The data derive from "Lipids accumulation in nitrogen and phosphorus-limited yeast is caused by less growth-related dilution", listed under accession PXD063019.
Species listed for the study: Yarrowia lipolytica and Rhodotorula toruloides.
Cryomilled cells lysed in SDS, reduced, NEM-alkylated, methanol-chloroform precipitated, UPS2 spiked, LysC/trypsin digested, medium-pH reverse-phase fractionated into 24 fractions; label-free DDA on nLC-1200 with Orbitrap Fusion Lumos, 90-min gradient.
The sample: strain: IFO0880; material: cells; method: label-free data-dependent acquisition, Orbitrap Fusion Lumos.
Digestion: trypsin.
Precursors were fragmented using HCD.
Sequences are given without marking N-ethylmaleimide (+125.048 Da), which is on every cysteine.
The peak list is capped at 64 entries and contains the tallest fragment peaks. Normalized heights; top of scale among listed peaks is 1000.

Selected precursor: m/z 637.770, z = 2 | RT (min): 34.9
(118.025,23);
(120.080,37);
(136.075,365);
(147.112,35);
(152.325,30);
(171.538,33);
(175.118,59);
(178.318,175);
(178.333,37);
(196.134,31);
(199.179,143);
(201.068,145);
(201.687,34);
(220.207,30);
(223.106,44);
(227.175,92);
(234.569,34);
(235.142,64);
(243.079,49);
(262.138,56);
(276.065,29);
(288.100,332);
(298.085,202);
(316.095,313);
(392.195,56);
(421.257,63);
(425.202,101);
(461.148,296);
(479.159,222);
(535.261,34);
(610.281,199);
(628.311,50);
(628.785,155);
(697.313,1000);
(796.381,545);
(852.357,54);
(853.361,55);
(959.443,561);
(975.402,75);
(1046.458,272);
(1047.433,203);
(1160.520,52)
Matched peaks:
y1 +K	147.11
y2 +D	262.14
y3 +Y	425.20
y5 +GQ	610.28
y6 +S	697.31
y7 +V	796.38
y8 +Y	959.44
b2 +CS	316.10
b3 +Y	479.16
b2-H2O	298.09
b3-H2O	461.15
a1	201.07
a2	288.10
Imm-Y	136.08
Candidate peptides:
1. CSYVSGQYDK 99%
Chemical formula: C55H79N13O20S | Theoretical neutral mass: 1273.5285 Da | Explained intensity: 68% | Precursor neutral mass: 1273.525 Da